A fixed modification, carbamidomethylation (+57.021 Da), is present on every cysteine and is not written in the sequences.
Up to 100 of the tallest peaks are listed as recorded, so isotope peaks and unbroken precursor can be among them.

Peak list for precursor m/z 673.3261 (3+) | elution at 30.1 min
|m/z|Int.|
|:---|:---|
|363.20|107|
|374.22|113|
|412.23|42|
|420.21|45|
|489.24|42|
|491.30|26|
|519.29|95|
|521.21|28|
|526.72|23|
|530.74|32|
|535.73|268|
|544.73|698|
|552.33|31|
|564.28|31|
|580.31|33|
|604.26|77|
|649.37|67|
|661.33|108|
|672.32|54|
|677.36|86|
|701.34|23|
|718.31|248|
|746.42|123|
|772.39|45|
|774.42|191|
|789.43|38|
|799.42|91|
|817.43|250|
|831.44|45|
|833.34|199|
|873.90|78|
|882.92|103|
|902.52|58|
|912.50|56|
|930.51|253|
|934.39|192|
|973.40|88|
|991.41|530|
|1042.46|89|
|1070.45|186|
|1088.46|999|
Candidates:
- VGPPPAPSGGLPGTDNS(fo)DQAR	0.90
Modifications: formylation on S17; Error: +3.2 ppm; Share of listed intensity explained: 81%; Bond coverage: 11 of 20; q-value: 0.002; Precursor neutral mass: 2016.956 Da; Order not shown by the fragments: V1-P3, P4-A6, P7-G10, Q19-R21
Fragment ions: y(10) at 1088.46 | y(10)++ at 544.73 | y(9) at 991.41 | y(10)-H2O++ at 535.73 | b(11) at 930.51 | b(10) at 817.43 | y(6) at 718.31 | y(7) at 833.34 | y(8) at 934.39 | y(10)-H2O at 1070.45 | y(3) at 374.22 | int. PPPA at 363.20 | y(18)++ at 882.92 | b(6) at 519.29 | b(10)-H2O at 799.42 | y(9)-H2O at 973.40 | y(18)-H2O++ at 873.90 | y(5) at 604.26 | a(11) at 902.52 | b(11)-H2O at 912.50 | y(4) at 489.24 | a(6) at 491.30

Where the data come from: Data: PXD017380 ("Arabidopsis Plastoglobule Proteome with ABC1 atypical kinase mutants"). Taxon: Arabidopsis thaliana. Experimental condition: strain: Col-0; time: 2.5 weeks growth; medium: soil, 16 hour photoperiod. Digestion protease: trypsin. Which instrument? Q Exactive.